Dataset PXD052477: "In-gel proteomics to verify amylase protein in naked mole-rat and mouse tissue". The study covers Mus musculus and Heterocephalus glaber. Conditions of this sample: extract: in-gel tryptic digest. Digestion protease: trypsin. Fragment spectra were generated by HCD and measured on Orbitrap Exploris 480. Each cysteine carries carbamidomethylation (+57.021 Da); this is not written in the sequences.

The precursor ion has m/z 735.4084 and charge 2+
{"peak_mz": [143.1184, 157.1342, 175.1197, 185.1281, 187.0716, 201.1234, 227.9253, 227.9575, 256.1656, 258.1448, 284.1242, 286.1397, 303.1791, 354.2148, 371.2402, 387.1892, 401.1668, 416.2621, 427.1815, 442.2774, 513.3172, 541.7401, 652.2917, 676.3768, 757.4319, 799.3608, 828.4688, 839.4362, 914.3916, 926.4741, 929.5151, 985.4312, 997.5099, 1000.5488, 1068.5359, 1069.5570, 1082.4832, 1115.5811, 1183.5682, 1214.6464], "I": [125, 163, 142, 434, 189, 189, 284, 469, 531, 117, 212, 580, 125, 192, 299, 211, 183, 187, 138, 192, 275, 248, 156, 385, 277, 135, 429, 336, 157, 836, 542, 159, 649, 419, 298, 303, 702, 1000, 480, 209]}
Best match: LAAVDATANQVLAGR
Posterior probability: 99%
Modified residues: none
Theoretical neutral mass: 1468.7998 Da
Error: +1.7 ppm
Share of listed intensity explained: 41%
Bonds covered: 10 of 14
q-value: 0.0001
Ion assignments: a2 = 157.1342; y1 = 175.1197; b2 = 185.1281; b3 = 256.1656; internal AVD = 286.1397; y3 = 303.1791; internal VDAT = 387.1892; y4 = 416.2621; y7 = 757.4319; y8 = 828.4688; y9 = 929.5151; y10 = 1000.5488; y11 = 1115.5811; y12 = 1214.6464